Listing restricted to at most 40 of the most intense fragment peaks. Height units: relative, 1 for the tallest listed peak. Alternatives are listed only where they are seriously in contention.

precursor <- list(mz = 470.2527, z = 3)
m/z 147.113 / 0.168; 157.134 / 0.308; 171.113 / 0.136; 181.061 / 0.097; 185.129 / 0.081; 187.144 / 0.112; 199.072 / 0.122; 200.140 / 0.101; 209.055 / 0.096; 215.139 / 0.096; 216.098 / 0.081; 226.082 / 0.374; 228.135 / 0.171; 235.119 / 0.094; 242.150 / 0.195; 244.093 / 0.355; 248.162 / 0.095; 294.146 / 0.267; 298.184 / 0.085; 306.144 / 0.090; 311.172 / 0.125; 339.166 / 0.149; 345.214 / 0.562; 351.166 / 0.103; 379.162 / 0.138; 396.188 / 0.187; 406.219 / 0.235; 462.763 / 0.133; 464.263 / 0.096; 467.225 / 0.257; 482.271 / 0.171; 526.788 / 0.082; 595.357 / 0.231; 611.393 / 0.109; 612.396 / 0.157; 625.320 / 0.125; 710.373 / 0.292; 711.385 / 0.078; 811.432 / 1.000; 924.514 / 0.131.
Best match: ENLGAITDIHPTK
Confidence: 99%
Modified residues: none
Formula: C61H101N17O21
Monoisotopic mass: 1407.7358 Da
Error: +0.3 ppm
Explained intensity: 76%
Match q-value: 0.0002
Precursor neutral mass: 1407.736 Da
Peak assignments: 147.11 -> y1; 157.13 -> int AI-CO; 171.11 -> int LG; 185.13 -> int AI; 187.14 -> int IT-CO; 200.14 -> int NL-CO; 215.14 -> int IT; 216.10 -> a2; 226.08 -> b2-H2O; 228.14 -> int NL; 235.12 -> int HP; 242.15 -> int LGA; 244.09 -> b2; 248.16 -> y2; 298.18 -> y5++; 339.17 -> b3-H2O; 345.21 -> y3; 396.19 -> b4-H2O; 406.22 -> y7++; 462.76 -> y8++; 464.26 -> y4-H2O; 467.23 -> b5-H2O; 482.27 -> y4; 526.79 -> y10++; 595.36 -> y5; 811.43 -> y7; 924.51 -> y8

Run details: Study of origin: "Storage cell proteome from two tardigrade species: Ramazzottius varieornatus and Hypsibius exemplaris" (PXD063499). Species in the dataset: Ramazzottius varieornatus and Hypsibius exemplaris. Sample conditions: material: storage cells; treatment: starved 48 h. The proteins were cleaved with trypsin. Fragmentation was carried out by HCD, with Orbitrap Exploris 480 as the instrument.